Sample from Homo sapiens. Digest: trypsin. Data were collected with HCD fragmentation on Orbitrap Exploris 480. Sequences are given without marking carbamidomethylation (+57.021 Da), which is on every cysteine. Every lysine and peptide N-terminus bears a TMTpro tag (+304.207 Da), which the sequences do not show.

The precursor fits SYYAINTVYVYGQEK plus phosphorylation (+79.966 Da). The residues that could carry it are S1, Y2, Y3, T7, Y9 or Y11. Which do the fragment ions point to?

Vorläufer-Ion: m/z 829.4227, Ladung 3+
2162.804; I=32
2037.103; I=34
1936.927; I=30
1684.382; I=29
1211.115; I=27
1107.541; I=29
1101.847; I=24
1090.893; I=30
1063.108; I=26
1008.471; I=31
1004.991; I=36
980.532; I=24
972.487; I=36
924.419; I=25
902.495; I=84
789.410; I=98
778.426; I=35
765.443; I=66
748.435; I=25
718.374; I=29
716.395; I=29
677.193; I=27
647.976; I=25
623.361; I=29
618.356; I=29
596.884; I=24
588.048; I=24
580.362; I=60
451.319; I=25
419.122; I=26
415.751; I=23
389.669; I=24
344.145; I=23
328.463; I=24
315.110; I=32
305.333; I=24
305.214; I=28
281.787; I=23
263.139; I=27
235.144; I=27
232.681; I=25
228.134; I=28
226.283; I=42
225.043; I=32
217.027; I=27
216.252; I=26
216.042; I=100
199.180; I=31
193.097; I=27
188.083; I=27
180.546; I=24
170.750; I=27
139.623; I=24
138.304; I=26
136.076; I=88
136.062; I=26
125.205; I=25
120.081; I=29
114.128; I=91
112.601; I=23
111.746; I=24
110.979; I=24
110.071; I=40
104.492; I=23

A modification at Y11 accounts for y(5) at 1008.471 and y(6) at 1107.541, whereas one at Y9 does not. y(5) at 1008.471 and y(6) at 1107.541: consistent with Y11, not with T7. b(4) at 789.410, b(5) at 902.495 and y(5) at 1008.471: consistent with Y11, not with Y3. Y11 is the modified position, so the peptide reads SYYAINTVYVY(ph)GQEK.

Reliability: 99%
Ions assigned: 451.319 y(1) | 580.362 y(2) | 765.443 y(4) | 1008.471 y(5) | 1107.541 y(6) | 718.374 b(3) | 789.410 b(4) | 902.495 b(5) | 136.076 Imm-Y | 216.042 Imm-Y(ph) | 305.214 tag ion